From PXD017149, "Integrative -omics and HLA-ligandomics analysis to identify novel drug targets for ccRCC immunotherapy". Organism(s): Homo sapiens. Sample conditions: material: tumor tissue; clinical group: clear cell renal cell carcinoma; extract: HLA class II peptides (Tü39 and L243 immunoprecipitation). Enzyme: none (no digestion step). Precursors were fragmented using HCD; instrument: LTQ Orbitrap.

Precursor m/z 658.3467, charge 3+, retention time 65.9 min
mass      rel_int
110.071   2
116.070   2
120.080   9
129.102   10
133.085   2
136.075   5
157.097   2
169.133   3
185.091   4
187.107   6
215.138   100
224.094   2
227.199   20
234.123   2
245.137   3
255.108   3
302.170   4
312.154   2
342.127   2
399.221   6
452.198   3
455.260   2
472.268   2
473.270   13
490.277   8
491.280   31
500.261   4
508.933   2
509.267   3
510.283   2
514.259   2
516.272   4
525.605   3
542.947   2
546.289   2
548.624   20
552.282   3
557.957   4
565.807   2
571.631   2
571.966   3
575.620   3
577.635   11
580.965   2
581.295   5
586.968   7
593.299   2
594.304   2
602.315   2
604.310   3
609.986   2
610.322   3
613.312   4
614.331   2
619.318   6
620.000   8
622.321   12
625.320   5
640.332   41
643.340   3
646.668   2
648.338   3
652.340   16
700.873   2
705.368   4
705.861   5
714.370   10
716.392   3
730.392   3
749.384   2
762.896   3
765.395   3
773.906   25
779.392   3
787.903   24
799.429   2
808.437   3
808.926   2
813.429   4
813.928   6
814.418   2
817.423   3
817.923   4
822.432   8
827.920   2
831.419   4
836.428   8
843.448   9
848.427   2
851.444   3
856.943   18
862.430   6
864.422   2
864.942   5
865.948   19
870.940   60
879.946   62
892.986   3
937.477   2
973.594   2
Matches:
#1 DRELISERWKNFPSPV	99%
Formula: C89H137N25O26; Mass error: +0.8 ppm; Share of listed intensity explained: 45%; Cleavages seen: 11 of 15; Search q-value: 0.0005; Protein's organism: Homo sapiens; Measured neutral mass: 1972.018 Da; Order not shown by the fragments: E3-L4, I5-S6, K10-N11, P15-V16
Matched peaks: 215.138 y2, 302.170 y3, 399.221 y4, 546.289 y5, 565.807 y9^2, 851.444 y14^2, 620.000 y15^3, 514.259 b4, 714.370 b6, 500.261 b8^2, 593.299 b9^2, 787.903 b12^2, 836.428 b13^2, 879.946 b14^2, 255.108 b2-NH3, 610.322 b5-NH3, 648.338 b10-H2O^2, 705.368 b11-H2O^2, 705.861 b11-NH3^2, 779.392 b12-NH3^2, 827.920 b13-NH3^2, 870.940 b14-H2O^2, 652.340 parent-H2O^3, 157.097 internal-PS-CO, 185.091 internal-PS, 120.080 Imm-F